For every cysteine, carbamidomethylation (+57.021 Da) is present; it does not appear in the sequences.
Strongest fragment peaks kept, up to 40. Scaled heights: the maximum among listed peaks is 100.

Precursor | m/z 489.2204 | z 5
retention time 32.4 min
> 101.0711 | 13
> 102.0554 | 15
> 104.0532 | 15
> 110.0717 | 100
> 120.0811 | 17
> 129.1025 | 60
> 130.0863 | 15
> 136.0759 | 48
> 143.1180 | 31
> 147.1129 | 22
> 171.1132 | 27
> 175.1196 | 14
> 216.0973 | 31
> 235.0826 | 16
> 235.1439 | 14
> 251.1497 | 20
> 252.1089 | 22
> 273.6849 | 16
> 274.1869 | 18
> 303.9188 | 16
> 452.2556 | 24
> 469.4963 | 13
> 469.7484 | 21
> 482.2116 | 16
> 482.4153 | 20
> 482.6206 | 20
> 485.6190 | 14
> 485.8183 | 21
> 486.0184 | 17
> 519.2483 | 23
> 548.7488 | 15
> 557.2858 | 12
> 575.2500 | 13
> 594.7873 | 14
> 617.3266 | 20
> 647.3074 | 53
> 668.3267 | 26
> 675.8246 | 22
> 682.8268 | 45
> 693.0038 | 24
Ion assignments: 110.0717 = immonium H | 129.1025 = y1-H2O | 136.0759 = immonium Y | 519.2483 = int. HMHL | 252.1089 = b2 | 147.1129 = y1 | 485.8183 = prec-NH3⁵⁺ | 486.0184 = prec-NH3⁵⁺ isotope | 235.0826 = b2-NH3 | 130.0863 = y1-NH3 | 104.0532 = immonium M | 102.0554 = immonium E | 485.6190 = prec-H2O⁵⁺ | 557.2858 = y4
First choice: NHMHLHTGDRPYECHLCHK [low]

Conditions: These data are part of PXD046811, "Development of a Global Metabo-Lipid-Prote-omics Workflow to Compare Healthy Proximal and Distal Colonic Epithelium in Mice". Taxon: Mus musculus. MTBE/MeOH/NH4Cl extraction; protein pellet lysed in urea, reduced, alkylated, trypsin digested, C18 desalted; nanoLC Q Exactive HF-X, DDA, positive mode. The sample: genotype: wild type; health: healthy. For digestion, trypsin was used. Which instrument and fragmentation? Q Exactive HF-X and HCD.